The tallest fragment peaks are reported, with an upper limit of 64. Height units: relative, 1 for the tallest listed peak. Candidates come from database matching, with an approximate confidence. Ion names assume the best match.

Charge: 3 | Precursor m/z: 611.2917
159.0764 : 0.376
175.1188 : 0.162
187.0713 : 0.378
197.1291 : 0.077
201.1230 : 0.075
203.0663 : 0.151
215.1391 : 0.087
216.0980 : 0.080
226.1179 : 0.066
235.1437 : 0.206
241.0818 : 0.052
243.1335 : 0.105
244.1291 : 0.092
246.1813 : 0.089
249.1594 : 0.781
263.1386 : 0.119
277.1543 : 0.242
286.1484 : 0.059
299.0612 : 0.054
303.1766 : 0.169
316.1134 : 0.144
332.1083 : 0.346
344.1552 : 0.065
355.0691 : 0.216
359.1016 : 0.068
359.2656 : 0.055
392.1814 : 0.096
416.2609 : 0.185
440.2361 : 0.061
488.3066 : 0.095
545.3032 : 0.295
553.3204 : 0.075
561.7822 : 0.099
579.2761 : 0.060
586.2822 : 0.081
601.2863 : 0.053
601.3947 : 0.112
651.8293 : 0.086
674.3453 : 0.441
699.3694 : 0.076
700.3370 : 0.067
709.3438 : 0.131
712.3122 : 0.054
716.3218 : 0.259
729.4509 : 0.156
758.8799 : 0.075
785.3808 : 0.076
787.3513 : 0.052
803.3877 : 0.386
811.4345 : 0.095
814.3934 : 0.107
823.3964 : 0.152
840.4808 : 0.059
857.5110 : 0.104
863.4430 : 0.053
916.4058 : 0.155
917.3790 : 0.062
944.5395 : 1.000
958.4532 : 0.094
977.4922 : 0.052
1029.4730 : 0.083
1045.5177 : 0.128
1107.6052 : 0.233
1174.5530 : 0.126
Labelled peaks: 175.1188 y1 +R; 303.1766 y2 +Q; 416.2609 y3 +I; 545.3032 y4 +E; 674.3453 y5 +E; 803.3877 y6 +E; 1045.5177 y8 +EL; 1174.5530 y9 +E; 651.8293 y10 2+ +K; 709.3438 y11 2+ +D; 758.8799 y12 2+ +V; 823.3964 y13 2+ +E; 187.0713 b2 +GE; 316.1134 b3 +E; 787.3513 b7; 1029.4730 b9 +EL; 286.1484 y2-NH3; 785.3808 y6-H2O; 700.3370 y11-H2O 2+; 814.3934 y13-H2O 2+; 159.0764 a2
Matches:
1. GEEVDKEELEEEIQR: 0.99
Chemical formula: C75H122N20O33
Monoisotopic mass: 1830.8483 Da
Mass error: +2.7 ppm
Matched intensity: 37%
Bond coverage: 12 of 14
Source protein: DNA-directed RNA polymerase subunit beta' (rpoC, O67763)
Position in protein: 1462-1476
Organism: Aquifex aeolicus
Specificity: one end was not made by the enzyme

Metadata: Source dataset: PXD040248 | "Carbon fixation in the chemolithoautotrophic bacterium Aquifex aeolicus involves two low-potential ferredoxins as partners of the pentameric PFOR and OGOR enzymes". The sample was prepared from Aquifex aeolicus. Sample details: strain: VF5; material: cells; medium: SME mineral medium with thiosulfate under H2/CO2; time: late exponential phase; extract: total protein extract (5% SDS), S-Trap digestion. Cleaved with trypsin. Instrument = Q Exactive; fragmentation = HCD.